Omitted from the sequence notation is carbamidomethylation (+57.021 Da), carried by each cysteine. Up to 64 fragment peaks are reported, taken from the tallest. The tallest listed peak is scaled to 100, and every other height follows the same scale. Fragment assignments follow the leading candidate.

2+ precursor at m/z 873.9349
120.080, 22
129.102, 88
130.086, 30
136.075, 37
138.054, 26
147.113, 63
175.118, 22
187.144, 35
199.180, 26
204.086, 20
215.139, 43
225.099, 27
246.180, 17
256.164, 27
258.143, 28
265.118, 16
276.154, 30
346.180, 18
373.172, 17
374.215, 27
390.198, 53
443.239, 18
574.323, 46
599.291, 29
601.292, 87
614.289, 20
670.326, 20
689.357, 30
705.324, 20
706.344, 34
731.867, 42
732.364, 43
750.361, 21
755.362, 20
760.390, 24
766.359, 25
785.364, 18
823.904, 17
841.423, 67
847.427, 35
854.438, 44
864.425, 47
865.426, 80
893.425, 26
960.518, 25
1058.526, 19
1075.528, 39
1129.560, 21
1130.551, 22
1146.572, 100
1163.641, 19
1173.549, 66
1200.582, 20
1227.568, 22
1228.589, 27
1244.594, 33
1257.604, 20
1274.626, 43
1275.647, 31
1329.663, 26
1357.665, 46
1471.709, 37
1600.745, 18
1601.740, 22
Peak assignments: {"147.113": "y1 +K", "276.154": "y2 +E", "390.198": "y3 +N", "574.323": "y5 +AL", "689.357": "y6 +D", "893.425": "y8 +GF", "1146.572": "y11 +PGV", "601.292": "b5", "755.362": "b7 +PG", "854.438": "b8 +V", "1058.526": "b10 +GF", "1173.549": "b11 +D", "1244.594": "b12 +A", "1357.665": "b13 +L", "1471.709": "b14 +N", "1600.745": "b15 +E", "129.102": "y1-18", "130.086": "y1-17", "258.143": "y2-18", "373.172": "y3-17", "1129.560": "y11-17", "1257.604": "y12-18", "1227.568": "b12-17", "614.289": "b12-17(2+)", "670.326": "b13-18(2+)", "865.426": "precursor-17(2+)", "120.080": "imm(F)", "1601.740": "b15 isotope"}
Rank 1: VRESEPGVGFDALNEK 99%
Modified residues: none
Formula: C75H119N21O27
Calculated monoisotopic mass: 1745.8584 Da
Precursor error: -1.8 ppm
Share of listed intensity explained: 52%
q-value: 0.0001
Precursor neutral mass: 1745.855 Da

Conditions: Protease used: trypsin.